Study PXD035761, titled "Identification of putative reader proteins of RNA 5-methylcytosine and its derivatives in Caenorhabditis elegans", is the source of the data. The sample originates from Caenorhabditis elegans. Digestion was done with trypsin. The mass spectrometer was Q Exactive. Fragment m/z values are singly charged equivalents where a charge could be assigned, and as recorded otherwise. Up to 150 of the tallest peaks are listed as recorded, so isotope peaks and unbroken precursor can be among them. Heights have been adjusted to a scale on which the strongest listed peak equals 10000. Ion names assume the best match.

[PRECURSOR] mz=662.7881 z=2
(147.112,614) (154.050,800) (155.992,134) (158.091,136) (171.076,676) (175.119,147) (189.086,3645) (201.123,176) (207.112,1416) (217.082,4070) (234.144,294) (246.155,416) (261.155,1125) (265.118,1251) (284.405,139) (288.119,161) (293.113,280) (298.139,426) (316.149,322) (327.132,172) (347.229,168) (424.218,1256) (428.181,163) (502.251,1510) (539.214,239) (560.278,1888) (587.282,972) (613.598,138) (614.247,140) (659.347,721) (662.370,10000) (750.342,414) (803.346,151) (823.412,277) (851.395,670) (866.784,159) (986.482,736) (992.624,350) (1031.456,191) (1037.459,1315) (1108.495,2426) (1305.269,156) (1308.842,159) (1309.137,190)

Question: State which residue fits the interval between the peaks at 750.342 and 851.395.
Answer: The peaks are 101.053 apart, matching threonine (T) with residue mass 101.048.

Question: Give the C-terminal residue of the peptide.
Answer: It is lysine (K).

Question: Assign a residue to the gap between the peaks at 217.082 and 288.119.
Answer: With a residue mass of 71.037, alanine (A) matches the gap of 71.037.

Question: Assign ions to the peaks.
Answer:
147.112	y(1) +K
261.155	y(2) +N
424.218	y(3) +Y
587.282	y(4) +Y
750.342	y(5) +Y
851.395	y(6) +T
1037.459	y(8) +GE
1108.495	y(9) +A
217.082	b(2) +SE
288.119	b(3) +A
327.132	b(4)-H2O
189.086	a(2)
265.118	internal-TY
428.181	internal-TYY

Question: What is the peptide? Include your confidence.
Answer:
1) SEAGETYYYNK | 0.99

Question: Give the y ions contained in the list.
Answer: y1, y2, y3, y4, y5, y6, y8 and y9.

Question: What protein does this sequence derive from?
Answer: Histone-lysine N-methyltransferase (met-1, A4LBC2), residues 1371 to 1381.

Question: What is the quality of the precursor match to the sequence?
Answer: Computed m/z 662.7882, giving -0.2 ppm error.

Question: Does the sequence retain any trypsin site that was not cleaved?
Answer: No, none.